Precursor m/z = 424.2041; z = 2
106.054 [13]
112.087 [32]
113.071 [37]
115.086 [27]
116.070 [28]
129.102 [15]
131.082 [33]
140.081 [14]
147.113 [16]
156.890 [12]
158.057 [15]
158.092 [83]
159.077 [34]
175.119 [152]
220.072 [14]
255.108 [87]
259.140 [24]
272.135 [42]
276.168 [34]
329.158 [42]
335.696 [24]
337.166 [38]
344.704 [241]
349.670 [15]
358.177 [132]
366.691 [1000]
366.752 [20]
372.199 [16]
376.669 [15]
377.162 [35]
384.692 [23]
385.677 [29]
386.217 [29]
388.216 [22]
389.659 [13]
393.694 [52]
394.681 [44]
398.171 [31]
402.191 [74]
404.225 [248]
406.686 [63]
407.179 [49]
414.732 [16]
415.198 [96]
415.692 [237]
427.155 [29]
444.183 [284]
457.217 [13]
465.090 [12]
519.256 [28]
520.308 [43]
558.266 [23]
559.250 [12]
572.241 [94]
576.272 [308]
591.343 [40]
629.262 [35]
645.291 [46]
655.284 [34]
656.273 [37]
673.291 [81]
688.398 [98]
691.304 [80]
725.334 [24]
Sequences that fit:
1) DRGDQTR: 99%
Formula: C31H54N14O14; Calculated monoisotopic mass: 846.3944 Da; Error: -0.9 ppm; Matched intensity: 69%; Source protein: Translation initiation factor IF-3 (infC, B2UMJ5); Location: 16-22; Protein's organism: Akkermansia muciniphila; Neutral mass: 846.394 Da; Stretches of unproven order: none
Annotation: imm. R-NH3 = 112.087; y1-NH3 = 158.092; y1 = 175.119; b2-NH3 = 255.108; y2-NH3 = 259.140; b2 = 272.135; y2 = 276.168; b3 = 329.158; y6-NH3++ = 358.177; y6++ = 366.691; y3-H2O = 386.217; y3 = 404.225; parent-H2O++ = 415.198; parent-NH3++ = 415.692; b4-NH3 = 427.155; b4 = 444.183; int(RGDQ) = 457.217; y4 = 519.256; y5-H2O = 558.266; y5-NH3 = 559.250; b5 = 572.241; y5 = 576.272; a6 = 645.291; b6-H2O = 655.284; b6 = 673.291

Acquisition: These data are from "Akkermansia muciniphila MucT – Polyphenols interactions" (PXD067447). Origin (species): Akkermansia muciniphila ATCC BAA-835. Recorded for this sample: strain: MucT (ATCC BAA-835); material: cells; medium: basal medium; treatment: vehicle control; time: 12 h. The digest was prepared with trypsin. For these measurements the instrument was Orbitrap Exploris 480 and fragmentation was done by HCD.